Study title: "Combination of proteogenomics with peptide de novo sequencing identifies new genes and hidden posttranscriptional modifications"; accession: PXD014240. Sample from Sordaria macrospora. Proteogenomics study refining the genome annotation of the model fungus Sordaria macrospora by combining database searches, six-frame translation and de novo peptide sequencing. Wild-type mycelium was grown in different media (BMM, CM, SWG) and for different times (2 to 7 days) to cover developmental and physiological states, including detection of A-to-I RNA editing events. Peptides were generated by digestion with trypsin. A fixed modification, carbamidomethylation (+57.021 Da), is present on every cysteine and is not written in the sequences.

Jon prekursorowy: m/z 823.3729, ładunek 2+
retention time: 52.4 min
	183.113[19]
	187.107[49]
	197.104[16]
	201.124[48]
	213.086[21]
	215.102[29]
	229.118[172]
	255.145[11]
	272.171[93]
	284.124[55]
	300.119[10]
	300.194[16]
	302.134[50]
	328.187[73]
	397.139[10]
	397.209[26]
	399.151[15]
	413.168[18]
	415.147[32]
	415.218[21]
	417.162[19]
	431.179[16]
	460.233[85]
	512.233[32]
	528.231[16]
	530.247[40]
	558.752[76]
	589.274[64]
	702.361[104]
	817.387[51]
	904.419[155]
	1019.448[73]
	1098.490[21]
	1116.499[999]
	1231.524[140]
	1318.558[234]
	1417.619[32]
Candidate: LDVSDPDSDIEGMPR (firm)
Molecular formula: C67H108N18O28S | Calculated mass: 1644.7301 Da | Matched intensity: 97% | Backbone bonds with an ion: 11 of 14 | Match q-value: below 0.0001 | From protein: GH18 domain-containing protein (SMACR_12618, A0A8S8ZSP3) | Position in protein: 101-115 | Protein's organism: Sordaria macrospora | Observed mass: 1644.731 Da | Stretches of unproven order: L1-D2, G12-M13, P14-R15
Assigned peaks: 187.107 [internal VS] | 201.124 [a(2)] | 213.086 [internal DP] | 215.102 [internal DV] | 229.118 [b(2)] | 255.145 [y(2)-NH3] | 272.171 [y(2)] | 284.124 [internal DVS-H2O] | 300.119 [internal SDP] | 300.194 [a(3)] | 302.134 [internal DVS] | 328.187 [b(3)] | 397.209 [b(4)-H2O] | 415.147 [internal SDPD] | 415.218 [b(4)] | 417.162 [internal DVSD] | 431.179 [internal DSDI] | 460.233 [y(4)] | 512.233 [b(5)-H2O] | 528.231 [internal PDSDI] | 530.247 [b(5)] | 558.752 [y(10)++] | 589.274 [y(5)] | 702.361 [y(6)] | 817.387 [y(7)] | 904.419 [y(8)] | 1019.448 [y(9)] | 1098.490 [y(10)-H2O] | 1116.499 [y(10)] | 1231.524 [y(11)] | 1318.558 [y(12)] | 1417.619 [y(13)]